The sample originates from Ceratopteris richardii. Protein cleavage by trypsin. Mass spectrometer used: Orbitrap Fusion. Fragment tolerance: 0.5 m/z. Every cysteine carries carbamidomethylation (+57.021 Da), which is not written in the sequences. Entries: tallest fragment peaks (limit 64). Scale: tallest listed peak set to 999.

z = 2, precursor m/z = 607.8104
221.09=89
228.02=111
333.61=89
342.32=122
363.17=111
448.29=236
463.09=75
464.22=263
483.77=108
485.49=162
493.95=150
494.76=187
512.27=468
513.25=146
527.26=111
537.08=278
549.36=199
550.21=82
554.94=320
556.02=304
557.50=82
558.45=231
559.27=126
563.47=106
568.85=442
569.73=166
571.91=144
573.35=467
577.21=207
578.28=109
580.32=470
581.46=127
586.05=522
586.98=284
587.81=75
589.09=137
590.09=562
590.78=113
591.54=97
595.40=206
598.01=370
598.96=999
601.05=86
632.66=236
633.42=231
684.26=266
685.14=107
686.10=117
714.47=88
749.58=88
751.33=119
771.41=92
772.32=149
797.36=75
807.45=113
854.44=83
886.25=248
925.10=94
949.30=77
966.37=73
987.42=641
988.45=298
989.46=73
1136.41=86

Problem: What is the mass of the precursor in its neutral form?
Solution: 1213.606 Da. Working: subtract the proton mass 1.00728 from the m/z, then multiply by 2.

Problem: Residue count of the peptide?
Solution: A total of 11 residues.

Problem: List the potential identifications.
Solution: VQTDGHITTSR (near certain)

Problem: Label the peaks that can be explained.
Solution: 363.17 is y3+, 464.22 is y4+, 577.21 is y5+, 714.47 is y6+, 771.41 is y7+, 886.25 is y8+, 987.42 is y9+, 558.45 is y10++, 228.02 is b2+, 751.33 is b7+, 598.96 is parent-H2O++, 988.45 is y9+ isotope

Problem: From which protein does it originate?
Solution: DJ-1/PfpI domain-containing protein (KP509_37G011600, A0A8T2Q6A4), residues 200 to 210.

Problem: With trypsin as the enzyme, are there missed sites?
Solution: Zero.

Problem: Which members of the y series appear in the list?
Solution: y3, y4, y5, y6, y7, y8, y9 and y10.

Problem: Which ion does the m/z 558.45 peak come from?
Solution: The ion at m/z 558.45 is y10++, corresponding to the last 10 residues (QTDGHITTSR), charge 2+.